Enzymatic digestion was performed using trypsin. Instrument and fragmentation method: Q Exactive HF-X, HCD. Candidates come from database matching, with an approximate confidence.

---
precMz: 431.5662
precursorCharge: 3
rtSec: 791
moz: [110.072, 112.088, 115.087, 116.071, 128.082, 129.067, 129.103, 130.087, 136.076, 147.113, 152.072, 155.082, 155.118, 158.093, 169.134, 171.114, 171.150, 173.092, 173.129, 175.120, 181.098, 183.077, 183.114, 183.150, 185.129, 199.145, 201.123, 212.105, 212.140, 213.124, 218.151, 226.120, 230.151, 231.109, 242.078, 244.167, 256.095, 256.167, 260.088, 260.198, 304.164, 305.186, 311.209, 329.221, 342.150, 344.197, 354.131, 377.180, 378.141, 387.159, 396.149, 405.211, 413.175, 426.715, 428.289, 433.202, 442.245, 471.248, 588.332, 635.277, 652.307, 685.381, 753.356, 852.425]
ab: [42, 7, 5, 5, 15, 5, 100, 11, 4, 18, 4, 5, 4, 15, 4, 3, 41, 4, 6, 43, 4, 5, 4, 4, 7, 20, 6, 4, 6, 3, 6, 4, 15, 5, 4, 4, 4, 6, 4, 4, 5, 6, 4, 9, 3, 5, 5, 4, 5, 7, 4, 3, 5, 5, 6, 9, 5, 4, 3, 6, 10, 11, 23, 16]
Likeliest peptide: HPVHHPNIWR
Confidence in the match: 90%
PTMs: none; Formula: C60H85N21O12; Theoretical neutral mass: 1291.6687 Da; Mass error: +6.3 ppm; Intensity explained: 20%; Backbone bonds with an ion: 4 of 9; Precursor neutral mass: 1291.677 Da; Stretches of unproven order: H1-H4, N7-W9
Fragment matches: 110.07 -> imm(H); 112.09 -> imm(R-NH3); 158.09 -> y1-NH3; 175.12 -> y1; 471.25 -> b4; 588.33 -> y4; 685.38 -> y5